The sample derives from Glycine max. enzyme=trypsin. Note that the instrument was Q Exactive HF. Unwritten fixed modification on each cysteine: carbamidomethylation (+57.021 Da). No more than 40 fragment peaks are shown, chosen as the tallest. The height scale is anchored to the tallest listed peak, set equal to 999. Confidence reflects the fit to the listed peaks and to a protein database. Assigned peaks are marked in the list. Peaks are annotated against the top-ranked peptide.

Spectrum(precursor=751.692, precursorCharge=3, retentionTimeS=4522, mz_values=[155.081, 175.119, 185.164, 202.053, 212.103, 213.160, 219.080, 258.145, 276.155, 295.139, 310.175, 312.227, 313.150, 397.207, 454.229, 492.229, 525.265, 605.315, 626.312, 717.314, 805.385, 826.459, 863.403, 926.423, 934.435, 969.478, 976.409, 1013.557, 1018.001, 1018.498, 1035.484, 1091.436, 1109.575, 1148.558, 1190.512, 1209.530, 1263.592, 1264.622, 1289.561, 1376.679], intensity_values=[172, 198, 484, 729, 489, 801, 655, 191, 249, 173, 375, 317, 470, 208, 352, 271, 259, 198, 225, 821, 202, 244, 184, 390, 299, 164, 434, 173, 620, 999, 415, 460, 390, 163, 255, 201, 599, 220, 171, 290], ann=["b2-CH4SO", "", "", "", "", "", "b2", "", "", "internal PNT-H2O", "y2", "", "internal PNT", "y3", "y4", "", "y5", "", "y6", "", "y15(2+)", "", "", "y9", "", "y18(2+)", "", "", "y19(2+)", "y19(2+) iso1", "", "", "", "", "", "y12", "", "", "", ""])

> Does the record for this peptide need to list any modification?
Yes, the peptide has oxidation on M2.

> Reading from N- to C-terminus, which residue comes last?
K (lysine).

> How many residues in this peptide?
Length: 21 residues.

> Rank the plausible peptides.
AM[Oxidation]PNTLMLRPADGNETAGSYK, probability 99%

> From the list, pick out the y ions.
y2, y3, y4, y5, y6, y9, y12, y15, y18 and y19.

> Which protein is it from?
transketolase (LOC100781676, I1LFG4), residues 563 to 583; the same sequence is also encoded elsewhere (other genes: 1).

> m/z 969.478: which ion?
Ion y18(2+) is the peak at m/z 969.478: the last 18 residues (NTLMLRPADGNETAGSYK), charge 2+.